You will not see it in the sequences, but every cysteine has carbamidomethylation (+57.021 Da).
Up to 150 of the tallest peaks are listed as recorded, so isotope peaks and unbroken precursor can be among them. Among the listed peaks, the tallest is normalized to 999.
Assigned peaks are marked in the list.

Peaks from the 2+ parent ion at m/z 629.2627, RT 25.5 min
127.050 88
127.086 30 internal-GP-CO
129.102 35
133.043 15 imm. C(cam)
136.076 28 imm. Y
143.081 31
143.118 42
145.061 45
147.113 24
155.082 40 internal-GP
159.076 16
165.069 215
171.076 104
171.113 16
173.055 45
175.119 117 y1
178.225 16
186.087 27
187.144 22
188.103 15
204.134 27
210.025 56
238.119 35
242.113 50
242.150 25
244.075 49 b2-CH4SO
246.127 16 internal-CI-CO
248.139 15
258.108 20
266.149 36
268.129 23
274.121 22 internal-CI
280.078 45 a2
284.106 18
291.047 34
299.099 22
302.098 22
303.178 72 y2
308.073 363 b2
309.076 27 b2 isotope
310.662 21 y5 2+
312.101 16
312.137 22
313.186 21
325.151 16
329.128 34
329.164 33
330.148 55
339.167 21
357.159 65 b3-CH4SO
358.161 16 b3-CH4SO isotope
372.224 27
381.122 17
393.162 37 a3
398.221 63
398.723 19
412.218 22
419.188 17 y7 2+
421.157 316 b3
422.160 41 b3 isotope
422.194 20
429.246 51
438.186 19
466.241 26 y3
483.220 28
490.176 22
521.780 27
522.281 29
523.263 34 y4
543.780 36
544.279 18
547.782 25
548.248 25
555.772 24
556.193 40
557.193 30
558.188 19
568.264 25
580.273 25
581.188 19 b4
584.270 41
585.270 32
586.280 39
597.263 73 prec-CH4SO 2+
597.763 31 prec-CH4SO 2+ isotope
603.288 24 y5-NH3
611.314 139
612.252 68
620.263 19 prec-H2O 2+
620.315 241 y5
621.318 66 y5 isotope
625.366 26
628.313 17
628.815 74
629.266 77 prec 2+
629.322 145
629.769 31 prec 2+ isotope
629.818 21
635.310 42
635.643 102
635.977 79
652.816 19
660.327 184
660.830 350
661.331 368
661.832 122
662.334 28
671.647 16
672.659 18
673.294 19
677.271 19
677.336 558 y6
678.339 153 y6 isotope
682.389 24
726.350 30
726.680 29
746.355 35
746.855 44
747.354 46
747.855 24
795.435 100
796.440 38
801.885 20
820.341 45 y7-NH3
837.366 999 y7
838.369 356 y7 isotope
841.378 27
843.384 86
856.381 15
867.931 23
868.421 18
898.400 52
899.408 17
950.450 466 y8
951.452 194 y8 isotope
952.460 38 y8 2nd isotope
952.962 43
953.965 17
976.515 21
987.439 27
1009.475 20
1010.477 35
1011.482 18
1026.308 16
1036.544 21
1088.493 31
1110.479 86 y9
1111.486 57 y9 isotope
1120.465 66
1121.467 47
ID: M(ox)CICGPGYQR (firm, 99%)
PTMs: oxidation on M1
Monoisotopic mass: 1256.5100 Da
Precursor mass error: +0.6 ppm
Cleavages seen: 9 of 9
Source protein: Fibrillin-1 (FBN1, P35555)
Position in protein: 2273-2282
Protein's organism: Homo sapiens
Measured neutral mass: 1256.511 Da

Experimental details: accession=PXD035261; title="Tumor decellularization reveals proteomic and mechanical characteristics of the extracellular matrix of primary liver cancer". Organism: Homo sapiens. Digest: trypsin. The mass spectrometer used was Orbitrap Fusion Lumos, with HCD as the fragmentation method.